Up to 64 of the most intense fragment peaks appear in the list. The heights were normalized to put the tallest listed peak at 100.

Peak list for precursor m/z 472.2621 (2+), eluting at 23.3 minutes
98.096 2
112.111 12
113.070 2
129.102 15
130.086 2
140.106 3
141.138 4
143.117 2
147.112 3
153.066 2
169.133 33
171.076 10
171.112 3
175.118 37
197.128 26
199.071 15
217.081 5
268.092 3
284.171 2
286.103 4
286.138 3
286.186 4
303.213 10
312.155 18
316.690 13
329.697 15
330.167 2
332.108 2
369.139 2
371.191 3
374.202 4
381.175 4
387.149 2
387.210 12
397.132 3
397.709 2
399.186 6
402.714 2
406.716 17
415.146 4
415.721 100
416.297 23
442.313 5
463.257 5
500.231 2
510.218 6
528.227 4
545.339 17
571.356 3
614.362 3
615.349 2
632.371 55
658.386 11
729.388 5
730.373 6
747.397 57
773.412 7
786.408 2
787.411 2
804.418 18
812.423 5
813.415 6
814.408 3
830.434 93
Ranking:
- [Delta:H(2)C(2)]-LGDSELKR (0.70)
Neutral mass: 942.510 Da
Explained peaks: a1 (112.111) | b1 (140.106) | a2 (169.133) | y1 (175.118) | b2 (197.128) | internal SE-H2O (199.071) | internal SE (217.081) | y2-NH3 (286.186) | y2 (303.213) | b3 (312.155) | y5(2+) (316.690) | internal SEL (330.167) | internal DSE (332.108) | a4 (371.191) | y6(2+) (374.202) | b4-H2O (381.175) | b4 (399.186) | y7(2+) (402.714) | y3 (416.297) | prec-H2O(2+) (463.257) | a5 (500.231) | b5-H2O (510.218) | b5 (528.227) | y4 (545.339) | y5-H2O (614.362) | y5-NH3 (615.349) | y5 (632.371) | y6-H2O (729.388) | y6-NH3 (730.373) | y6 (747.397) | y7-H2O (786.408) | y7-H2O isotope (787.411) | y7 (804.418)

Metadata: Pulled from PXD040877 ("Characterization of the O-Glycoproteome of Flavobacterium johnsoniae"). The sample material stems from Flavobacterium johnsoniae UW101. Sample details: strain: UW101; extract: SDS-PAGE gel bands, trypsin digest. The protease used was trypsin. Instrument: Orbitrap Fusion Lumos.